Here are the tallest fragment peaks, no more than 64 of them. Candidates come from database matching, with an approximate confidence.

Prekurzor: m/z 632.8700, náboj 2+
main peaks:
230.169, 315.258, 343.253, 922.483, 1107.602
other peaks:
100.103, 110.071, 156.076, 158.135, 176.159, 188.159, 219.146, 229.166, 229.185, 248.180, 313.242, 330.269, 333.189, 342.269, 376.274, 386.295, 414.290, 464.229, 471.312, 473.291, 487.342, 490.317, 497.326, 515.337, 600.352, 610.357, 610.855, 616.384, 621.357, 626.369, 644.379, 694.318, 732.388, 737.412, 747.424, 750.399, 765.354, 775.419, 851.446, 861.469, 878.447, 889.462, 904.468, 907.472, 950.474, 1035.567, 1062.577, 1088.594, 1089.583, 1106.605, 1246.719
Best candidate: (+229.16)-IATEMNK(+229.16) [very high, 99%]
Molecular formula: C49[13C]8H99N11[15N]2O16S; Monoisotopic mass: 1263.7263 Da; Mass error: -0.6 ppm; Source protein: Integrin beta (NEMVEDRAFT_v1g123281, A7SM23); Protein positions: 122-128; Observed mass: 1263.725 Da; Order taken from the database: none
Fragment matches: whole tag (230.169) | a1 (315.258) | b1 (343.253) | y1 (376.274) | a2 (386.295) | b2 (414.290) | y2-17 (473.291) | a3 (487.342) | y2 (490.317) | b3-18 (497.326) | b3 (515.337) | a4 (616.384) | y3 (621.357) | b4-18 (626.369) | b4 (644.379) | y4-18 (732.388) | a5 (747.424) | y4 (750.399) | b5 (775.419) | y5 (851.446) | a6 (861.469) | b6 (889.462) | y6-18 (904.468) | y6 (922.483)

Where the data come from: Organism(s): Nematostella vectensis. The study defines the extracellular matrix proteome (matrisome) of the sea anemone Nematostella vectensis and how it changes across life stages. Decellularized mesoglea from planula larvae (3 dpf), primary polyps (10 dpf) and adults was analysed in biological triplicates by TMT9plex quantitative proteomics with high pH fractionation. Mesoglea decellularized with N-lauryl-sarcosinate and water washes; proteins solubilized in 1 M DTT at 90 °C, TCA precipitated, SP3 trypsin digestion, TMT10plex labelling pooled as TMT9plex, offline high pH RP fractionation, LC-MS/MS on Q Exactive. Sample details: material: decellularized mesoglea (extracellular matrix). Peptides were produced with trypsin as the protease. Data acquired on Q Exactive.